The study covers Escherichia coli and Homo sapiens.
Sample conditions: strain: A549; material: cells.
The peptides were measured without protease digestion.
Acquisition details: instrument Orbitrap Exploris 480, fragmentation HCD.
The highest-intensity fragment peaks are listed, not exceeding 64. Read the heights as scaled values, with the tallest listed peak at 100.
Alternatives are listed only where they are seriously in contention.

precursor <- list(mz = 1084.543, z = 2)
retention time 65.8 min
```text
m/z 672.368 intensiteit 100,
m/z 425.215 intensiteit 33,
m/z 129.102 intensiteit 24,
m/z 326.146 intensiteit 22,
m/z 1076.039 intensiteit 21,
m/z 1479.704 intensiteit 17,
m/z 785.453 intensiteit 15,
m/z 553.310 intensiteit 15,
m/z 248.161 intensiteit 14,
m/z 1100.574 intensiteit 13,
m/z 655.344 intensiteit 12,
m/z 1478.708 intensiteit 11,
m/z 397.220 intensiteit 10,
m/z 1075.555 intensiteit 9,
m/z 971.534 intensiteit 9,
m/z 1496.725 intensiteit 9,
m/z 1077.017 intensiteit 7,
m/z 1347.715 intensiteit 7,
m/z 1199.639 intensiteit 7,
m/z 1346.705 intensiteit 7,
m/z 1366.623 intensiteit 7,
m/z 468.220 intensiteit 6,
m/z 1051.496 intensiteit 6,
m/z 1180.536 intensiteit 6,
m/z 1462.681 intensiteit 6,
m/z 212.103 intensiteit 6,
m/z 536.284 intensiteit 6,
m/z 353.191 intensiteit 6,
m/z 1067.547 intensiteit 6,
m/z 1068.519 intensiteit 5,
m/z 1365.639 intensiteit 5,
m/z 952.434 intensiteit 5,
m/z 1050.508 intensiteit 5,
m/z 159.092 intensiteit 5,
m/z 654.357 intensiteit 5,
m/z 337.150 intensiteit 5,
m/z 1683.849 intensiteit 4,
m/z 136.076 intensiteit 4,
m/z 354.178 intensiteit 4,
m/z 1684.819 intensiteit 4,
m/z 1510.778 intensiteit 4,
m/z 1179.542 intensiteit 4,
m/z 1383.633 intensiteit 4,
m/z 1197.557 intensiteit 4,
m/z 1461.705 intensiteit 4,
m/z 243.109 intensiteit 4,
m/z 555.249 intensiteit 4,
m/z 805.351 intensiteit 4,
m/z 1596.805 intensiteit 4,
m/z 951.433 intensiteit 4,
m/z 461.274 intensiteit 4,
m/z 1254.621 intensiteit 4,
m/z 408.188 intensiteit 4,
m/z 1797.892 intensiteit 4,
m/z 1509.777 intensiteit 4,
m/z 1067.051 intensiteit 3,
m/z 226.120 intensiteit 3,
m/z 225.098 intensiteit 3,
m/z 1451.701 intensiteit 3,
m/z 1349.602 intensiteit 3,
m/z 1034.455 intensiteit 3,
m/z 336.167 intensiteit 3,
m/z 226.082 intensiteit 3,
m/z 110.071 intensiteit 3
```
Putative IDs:
1. QNKNSSYFVEWIPNNVKT (secure)
Formula: C98H146N26O30; Matched intensity: 81%; Precursor neutral mass: 2167.071 Da
Marked peaks: 248.161: y2 +KT | 461.274: y4 +NV | 672.368: y6 +PN | 785.453: y7 +I | 971.534: y8 +W | 1100.574: y9 +E | 1199.639: y10 +V | 1346.705: y11 +F | 1509.777: y12 +Y | 1596.805: y13 +S | 1683.849: y14 +S | 1797.892: y15 +N | 243.109: b2 +QN | 1068.519: b9 | 1197.557: b10 +E | 1383.633: b11 +W | 1496.725: b12 +I | 654.357: y6-H2O | 655.344: y6-NH3 | 225.098: b2-H2O | 226.082: b2-NH3 | 353.191: b3-H2O | 354.178: b3-NH3 | 468.220: b4-NH3 | 555.249: b5-NH3 | 805.351: b7-NH3 | 951.433: b8-H2O | 1050.508: b9-H2O | 1051.496: b9-NH3 | 1179.542: b10-H2O | 1180.536: b10-NH3 | 1365.639: b11-H2O | 1366.623: b11-NH3 | 1478.708: b12-H2O | 1479.704: b12-NH3 | 1075.555: precursor-H2O++ | 1076.039: precursor-NH3++ | 212.103: int PN | 326.146: int PNN | 425.215: int PNNV | 553.310: int PNNVK | 136.076: Y immonium | 159.092: W immonium | 1347.715: y11 13C | 1510.778: y12 13C